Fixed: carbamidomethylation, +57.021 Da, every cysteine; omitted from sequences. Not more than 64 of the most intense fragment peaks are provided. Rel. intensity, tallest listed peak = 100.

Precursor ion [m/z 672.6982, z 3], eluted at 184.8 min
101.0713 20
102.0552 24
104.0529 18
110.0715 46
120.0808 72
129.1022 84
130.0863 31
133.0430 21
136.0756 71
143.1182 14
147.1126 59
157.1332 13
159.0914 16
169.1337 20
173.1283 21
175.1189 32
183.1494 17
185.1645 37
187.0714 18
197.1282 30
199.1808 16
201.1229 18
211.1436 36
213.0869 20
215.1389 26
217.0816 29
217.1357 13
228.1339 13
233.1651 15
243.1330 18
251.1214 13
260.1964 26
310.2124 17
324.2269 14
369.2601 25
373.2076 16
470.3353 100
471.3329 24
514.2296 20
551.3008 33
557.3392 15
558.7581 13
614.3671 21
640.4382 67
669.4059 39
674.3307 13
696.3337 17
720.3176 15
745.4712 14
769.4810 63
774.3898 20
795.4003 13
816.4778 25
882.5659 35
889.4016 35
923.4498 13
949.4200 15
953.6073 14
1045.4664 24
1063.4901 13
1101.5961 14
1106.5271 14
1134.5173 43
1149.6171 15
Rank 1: RVLTSGCDSSALEGLPLIK
Confidence: 0.99
Modified residues: only the fixed ones | Calculated mass: 2015.0721 Da | Error: +0.3 ppm | Matched intensity: 46% | Backbone bonds with an ion: 11 of 18 | Source protein: Copper homeostasis protein cutC homolog (CUTC, Q9NTM9) | Protein positions: 168-186 | Protein's organism: Homo sapiens | Precursor neutral mass: 2015.073 Da
What each peak is: 102.0552 [E immonium]; 120.0808 [b2-NH3^2]; 129.1022 [y1-H2O]; 130.0863 [y1-NH3]; 133.0430 [C(cam) immonium]; 147.1126 [y1]; 260.1964 [y2]; 324.2269 [internal LPL]; 369.2601 [b3]; 470.3353 [y4]; 557.3392 [b5]; 558.7581 [b11-H2O^2]; 614.3671 [b6]; 640.4382 [y6]; 769.4810 [y7]; 774.3898 [b7]; 882.5659 [y8]; 953.6073 [y9]; 1045.4664 [b10-H2O]; 1063.4901 [b10]; 1106.5271 [a11]; 1134.5173 [b11]

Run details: This one is from Homo sapiens. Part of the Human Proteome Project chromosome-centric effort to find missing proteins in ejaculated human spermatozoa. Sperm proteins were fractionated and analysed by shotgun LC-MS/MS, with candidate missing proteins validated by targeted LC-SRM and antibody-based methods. Fragmentation type: HCD.